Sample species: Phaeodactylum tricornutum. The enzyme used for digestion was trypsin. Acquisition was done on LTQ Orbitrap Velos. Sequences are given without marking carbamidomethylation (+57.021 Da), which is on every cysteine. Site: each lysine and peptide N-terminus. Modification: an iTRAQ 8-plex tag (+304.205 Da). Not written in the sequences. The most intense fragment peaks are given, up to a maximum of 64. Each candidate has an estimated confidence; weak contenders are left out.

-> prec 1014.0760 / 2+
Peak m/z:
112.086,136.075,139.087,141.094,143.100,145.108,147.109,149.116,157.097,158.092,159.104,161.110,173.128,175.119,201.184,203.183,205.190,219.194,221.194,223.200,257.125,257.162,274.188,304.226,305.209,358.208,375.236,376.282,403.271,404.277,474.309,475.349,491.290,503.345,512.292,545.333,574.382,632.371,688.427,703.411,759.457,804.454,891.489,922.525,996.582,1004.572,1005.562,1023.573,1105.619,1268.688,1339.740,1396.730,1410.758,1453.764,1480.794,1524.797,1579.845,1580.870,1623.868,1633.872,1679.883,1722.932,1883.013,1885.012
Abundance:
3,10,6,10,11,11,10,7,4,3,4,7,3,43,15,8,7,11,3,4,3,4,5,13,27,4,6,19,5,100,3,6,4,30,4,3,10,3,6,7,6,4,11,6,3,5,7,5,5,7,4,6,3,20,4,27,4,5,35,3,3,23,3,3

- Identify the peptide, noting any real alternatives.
    VVAGGAYTLSTASAVTVR 99%

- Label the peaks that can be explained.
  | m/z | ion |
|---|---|
| 175.119 | y1 |
| 274.188 | y2 |
| 375.236 | y3 |
| 474.309 | y4 |
| 545.333 | y5 |
| 632.371 | y6 |
| 703.411 | y7 |
| 804.454 | y8 |
| 891.489 | y9 |
| 1004.572 | y10 |
| 1105.619 | y11 |
| 1268.688 | y12 |
| 1339.740 | y13 |
| 1396.730 | y14 |
| 1453.764 | y15 |
| 1524.797 | y16 |
| 1623.868 | y17 |
| 404.277 | b1 |
| 503.345 | b2 |
| 574.382 | b3 |
| 688.427 | b5 |
| 759.457 | b6 |
| 922.525 | b7 |
| 1023.573 | b8 |
| 158.092 | y1-NH3 |
| 257.162 | y2-NH3 |
| 358.208 | y3-NH3 |
| 376.282 | a1 |
| 475.349 | a2 |
| 1005.562 | parent-NH3 2+ |
| 257.125 | int(AGGA) |
| 112.086 | immonium R-NH3 |
| 136.075 | immonium Y |

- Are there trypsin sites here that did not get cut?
  Missed cleavages: none.

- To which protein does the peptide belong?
  60S ribosomal protein L37a (PTTT1_LOCUS16055, A0A8J9T0P3), residues 63 to 80.